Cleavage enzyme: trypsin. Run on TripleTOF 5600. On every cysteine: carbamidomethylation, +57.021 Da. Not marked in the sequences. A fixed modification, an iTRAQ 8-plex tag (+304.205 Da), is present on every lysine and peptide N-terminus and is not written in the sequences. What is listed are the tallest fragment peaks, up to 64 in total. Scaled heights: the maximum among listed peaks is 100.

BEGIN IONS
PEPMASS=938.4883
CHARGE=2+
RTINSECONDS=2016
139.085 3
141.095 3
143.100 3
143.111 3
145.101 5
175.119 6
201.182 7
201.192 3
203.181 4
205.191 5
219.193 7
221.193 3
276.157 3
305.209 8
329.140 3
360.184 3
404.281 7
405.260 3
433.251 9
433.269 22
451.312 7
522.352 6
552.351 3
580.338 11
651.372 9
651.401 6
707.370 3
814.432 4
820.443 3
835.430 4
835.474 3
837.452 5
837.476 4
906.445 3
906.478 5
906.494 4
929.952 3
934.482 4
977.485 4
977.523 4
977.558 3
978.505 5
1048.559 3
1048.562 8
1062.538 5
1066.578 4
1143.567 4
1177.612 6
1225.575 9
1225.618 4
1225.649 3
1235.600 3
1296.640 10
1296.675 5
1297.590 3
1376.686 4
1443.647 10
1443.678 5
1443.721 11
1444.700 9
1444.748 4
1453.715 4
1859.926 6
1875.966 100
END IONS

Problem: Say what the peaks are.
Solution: y1+ at 175.119; y3-NH3+ at 360.184; b1+ at 433.269; a2+ at 552.351; b2+ at 580.338; b3+ at 651.372; b4+ at 814.432; y7+ at 820.443; y8+ at 934.482; y9+ at 1062.538; b7+ at 1143.567; y10+ at 1225.575; y11+ at 1296.640; y12+ at 1443.721; p+ at 1875.966

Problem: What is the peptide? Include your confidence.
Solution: QFAYQNSWGLTTR
Conf.: 0.90
Alternatives: nothing close

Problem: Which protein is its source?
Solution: Glutamate--tRNA ligase (EPRS1, A0ABI7W2Q3), residues 1272 to 1284.

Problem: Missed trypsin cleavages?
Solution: There are none.

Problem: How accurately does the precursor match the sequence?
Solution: Calculated m/z 938.4864 implies an error of +2.0 ppm.